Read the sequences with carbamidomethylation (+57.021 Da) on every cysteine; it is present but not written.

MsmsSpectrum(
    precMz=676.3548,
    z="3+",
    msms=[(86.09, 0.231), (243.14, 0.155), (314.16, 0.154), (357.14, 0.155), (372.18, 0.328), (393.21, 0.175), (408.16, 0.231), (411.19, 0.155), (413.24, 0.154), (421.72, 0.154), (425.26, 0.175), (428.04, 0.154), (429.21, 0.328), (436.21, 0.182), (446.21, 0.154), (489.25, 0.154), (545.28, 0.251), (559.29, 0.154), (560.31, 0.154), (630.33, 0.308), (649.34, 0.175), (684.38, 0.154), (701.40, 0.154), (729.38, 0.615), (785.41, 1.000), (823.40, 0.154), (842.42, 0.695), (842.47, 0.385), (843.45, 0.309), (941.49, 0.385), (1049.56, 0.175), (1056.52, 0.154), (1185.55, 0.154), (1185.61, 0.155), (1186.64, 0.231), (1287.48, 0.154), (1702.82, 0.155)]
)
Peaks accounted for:
| m/z | ion |
|---|---|
| 560.31 | y5 |
| 785.41 | y7 +PQ |
| 393.21 | y7++ |
| 842.42 | y8 +G |
| 421.72 | y8++ |
| 941.49 | y9 +V |
| 1056.52 | y10 +D |
| 1185.55 | y11 +E |
| 545.28 | b5 |
| 729.38 | b7 +LA |
| 842.47 | b8 +L |
| 1185.61 | b11 +EDV |
| 372.18 | y3-H2O |
| 701.40 | a7 |
| 86.09 | immonium L/I |
Candidate: VCTLALALEDVGPQAVQDK [highly likely, 90%]
Molecular formula: C87H147N23O30S
Monoisotopic mass: 2026.0405 Da
Precursor mass error: +1.0 ppm
Explained intensity: 55%
Backbone bonds with an ion: 8 of 18
Protein match: Glutaminase 1 (glsA1, Q8XD23)
Residues: 70-88
Protein's organism: Escherichia coli
Residues the ladder does not order: V1-A5, L6-A7, P13-Q14, A15-K19

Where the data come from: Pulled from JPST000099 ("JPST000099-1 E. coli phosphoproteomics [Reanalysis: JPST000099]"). Species of origin: Escherichia coli. The peptides come from proteins digested with trypsin. Analysis was carried out on TripleTOF 5600.